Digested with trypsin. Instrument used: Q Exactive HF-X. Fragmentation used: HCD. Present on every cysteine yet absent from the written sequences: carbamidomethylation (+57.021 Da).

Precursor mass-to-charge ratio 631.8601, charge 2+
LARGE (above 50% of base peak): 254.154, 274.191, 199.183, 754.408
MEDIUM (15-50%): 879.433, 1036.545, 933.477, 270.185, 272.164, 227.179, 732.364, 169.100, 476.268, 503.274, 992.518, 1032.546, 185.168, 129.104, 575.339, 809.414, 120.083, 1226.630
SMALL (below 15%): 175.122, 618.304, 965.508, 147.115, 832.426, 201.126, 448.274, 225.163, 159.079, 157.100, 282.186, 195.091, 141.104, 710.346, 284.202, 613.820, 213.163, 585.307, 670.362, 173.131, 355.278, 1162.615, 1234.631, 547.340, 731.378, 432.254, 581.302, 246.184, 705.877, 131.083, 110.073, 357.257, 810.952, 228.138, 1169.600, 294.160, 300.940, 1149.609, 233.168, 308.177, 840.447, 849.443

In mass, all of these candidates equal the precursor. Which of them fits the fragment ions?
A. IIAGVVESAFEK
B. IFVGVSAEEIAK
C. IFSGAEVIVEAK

Answer: A
Per candidate, the matched b and y ions number 7 for A, 2 for B and 2 for C.

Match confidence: 95%
Peak identities:
199.183	a2
1036.545	y10
227.179	b2
129.104	y1-H2O
809.414	y7
120.083	immonium F
965.508	y9
147.115	y1
710.346	y6
581.302	y5
228.138	internal AGV